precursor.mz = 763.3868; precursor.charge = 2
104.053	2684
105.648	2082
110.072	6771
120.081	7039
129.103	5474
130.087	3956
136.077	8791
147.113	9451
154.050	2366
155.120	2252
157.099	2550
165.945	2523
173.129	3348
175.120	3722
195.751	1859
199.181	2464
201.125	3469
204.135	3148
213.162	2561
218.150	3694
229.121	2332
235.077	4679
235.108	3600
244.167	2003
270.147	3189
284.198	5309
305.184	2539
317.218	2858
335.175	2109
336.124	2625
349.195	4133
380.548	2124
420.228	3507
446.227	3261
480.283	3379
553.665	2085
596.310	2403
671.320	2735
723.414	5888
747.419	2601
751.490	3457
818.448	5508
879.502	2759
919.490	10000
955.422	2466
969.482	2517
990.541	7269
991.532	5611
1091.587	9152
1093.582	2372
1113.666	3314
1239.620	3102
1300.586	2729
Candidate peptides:
#1 ISSM[+15.9949]TATADVLAMAK (99%)
PTMs: oxidation on M4
Elemental formula: C63H112N16O23S2
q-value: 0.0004
Cleavage: one end was not made by the enzyme
Annotated peaks: 147.113 [y1 +K] | 218.150 [y2 +A] | 349.195 [y3 +M] | 420.228 [y4 +A] | 747.419 [y7 +DVL] | 818.448 [y8 +A] | 919.490 [y9 +T] | 990.541 [y10 +A] | 1091.587 [y11 +T] | 201.125 [b2 +IS] | 129.103 [y1-H2O] | 130.087 [y1-NH3] | 270.147 [b3-H2O] | 173.129 [a2] | 284.198 [internal VLA] | 336.124 [internal SM[+15.9949]T] | 104.053 [immonium M]

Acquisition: The analysed material came from Saccharomyces cerevisiae. Recorded for this sample: material: mitochondria; genotype: wild type; method: Orbitrap Exploris 480, DDA positive mode. The peptides result from digestion with trypsin. Fragmentation by HCD.